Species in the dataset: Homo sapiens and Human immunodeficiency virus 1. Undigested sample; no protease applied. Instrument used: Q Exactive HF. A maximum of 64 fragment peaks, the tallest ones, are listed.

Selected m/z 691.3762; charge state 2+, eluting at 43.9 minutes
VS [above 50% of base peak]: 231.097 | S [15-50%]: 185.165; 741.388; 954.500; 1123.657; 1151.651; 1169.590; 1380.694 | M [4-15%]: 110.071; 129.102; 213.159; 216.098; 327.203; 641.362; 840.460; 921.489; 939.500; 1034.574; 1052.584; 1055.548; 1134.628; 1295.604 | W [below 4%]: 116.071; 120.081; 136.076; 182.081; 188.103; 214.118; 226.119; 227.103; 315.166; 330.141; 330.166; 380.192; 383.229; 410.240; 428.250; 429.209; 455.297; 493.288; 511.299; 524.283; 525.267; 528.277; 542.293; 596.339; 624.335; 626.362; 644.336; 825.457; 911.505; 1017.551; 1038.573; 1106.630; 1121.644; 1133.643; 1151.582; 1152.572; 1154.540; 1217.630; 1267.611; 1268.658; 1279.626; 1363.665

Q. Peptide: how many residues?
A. Residue count: 13.

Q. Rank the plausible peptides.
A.
1. IVNTNVPRASVPD [almost certain, 99%]

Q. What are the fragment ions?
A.
- 185.165: a2
- 188.103: internal NT-CO
- 213.159: b2
- 214.118: internal VN
- 216.098: internal NT
- 231.097: y2
- 315.166: internal VNT
- 327.203: b3
- 330.141: internal NTN
- 330.166: y3
- 410.240: b4-H2O
- 428.250: b4
- 429.209: internal VNTN
- 511.299: internal PRASV
- 524.283: b5-H2O
- 525.267: b5-NH3
- 528.277: y10++
- 542.293: b5
- 624.335: b6-NH3
- 641.362: b6
- 644.336: y6
- 741.388: y7
- 840.460: y8
- 954.500: y9
- 1034.574: b10-H2O
- 1052.584: b10
- 1055.548: y10
- 1123.657: a11
- 1133.643: b11-H2O
- 1134.628: b11-NH3
- 1151.582: y11-H2O
- 1151.651: b11
- 1152.572: y11-NH3
- 1169.590: y11
- 1268.658: y12

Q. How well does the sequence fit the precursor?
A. From the calculated m/z, 691.3753, an error of +1.2 ppm follows.